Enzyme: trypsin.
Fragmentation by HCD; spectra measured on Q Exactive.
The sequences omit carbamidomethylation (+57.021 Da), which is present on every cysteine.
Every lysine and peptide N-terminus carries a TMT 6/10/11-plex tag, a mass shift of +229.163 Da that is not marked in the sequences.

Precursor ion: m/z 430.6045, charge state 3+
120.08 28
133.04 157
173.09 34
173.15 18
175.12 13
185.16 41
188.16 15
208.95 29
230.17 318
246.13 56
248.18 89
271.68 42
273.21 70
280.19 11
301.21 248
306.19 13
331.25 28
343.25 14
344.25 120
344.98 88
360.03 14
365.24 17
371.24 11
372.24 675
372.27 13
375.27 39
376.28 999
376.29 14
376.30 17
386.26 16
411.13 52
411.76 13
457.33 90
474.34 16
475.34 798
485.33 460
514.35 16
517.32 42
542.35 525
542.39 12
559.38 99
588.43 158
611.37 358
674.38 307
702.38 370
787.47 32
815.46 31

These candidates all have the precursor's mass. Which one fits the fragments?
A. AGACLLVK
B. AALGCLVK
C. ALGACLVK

Answer B: AALGCLVK. Matching the b and y ions to the spectrum gives 6 for A, 9 for B and 7 for C.

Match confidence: 99%
Marked peaks: 133.04 = imm C(cam), 230.17 = tag ion, 273.21 = a1, 301.21 = b1, 344.25 = a2, 372.24 = b2, 376.28 = y1, 457.33 = a3, 475.34 = y2, 485.33 = b3, 514.35 = a4, 542.35 = b4, 588.43 = y3, 674.38 = a5, 702.38 = b5, 787.47 = a6, 815.46 = b6